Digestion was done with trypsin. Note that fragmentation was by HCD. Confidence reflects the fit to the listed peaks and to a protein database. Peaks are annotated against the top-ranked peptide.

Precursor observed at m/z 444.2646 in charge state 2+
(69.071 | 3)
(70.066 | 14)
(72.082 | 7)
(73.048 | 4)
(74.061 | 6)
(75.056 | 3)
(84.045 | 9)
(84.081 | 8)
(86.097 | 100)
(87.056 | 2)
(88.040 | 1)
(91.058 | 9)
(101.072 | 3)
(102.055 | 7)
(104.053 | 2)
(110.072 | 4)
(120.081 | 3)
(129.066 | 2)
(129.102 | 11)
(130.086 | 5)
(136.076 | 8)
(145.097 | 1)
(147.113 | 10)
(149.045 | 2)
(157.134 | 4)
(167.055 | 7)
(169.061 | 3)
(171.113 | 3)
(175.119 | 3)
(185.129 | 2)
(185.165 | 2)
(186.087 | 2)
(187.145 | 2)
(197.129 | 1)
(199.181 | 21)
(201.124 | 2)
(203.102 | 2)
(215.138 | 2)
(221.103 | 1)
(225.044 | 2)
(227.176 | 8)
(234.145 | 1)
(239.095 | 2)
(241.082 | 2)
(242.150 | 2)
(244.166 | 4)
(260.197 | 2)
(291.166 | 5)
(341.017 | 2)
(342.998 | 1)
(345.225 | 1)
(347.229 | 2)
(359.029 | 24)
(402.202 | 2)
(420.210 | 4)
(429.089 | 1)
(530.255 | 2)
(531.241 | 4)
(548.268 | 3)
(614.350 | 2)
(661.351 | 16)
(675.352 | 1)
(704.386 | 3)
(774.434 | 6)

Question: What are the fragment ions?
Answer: 86.097 imm(L/I), 199.181 a2, 661.351 y6, 129.102 y1-H2O, 147.113 y1, 84.045 imm(E-H2O), 227.176 b2, 84.081 imm(K-NH3), 102.055 imm(E), 774.434 y7, 130.086 y1-NH3, 291.166 y3, 420.210 y4, 531.241 y5-NH3, 548.268 y5, 101.072 imm(Q), 530.255 y5-H2O, 242.150 IQ internal, 402.202 y4-H2O, 234.145 y2

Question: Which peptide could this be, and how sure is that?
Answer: ILIQEGSK
ID confidence: 0.99
Could also be: nothing close

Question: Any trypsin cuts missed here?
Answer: None.

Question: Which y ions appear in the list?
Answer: y1, y2, y3, y4, y5, y6 and y7.

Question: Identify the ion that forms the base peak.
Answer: The ion at m/z 86.097 is imm(L/I), corresponding to the immonium ion of leucine or isoleucine.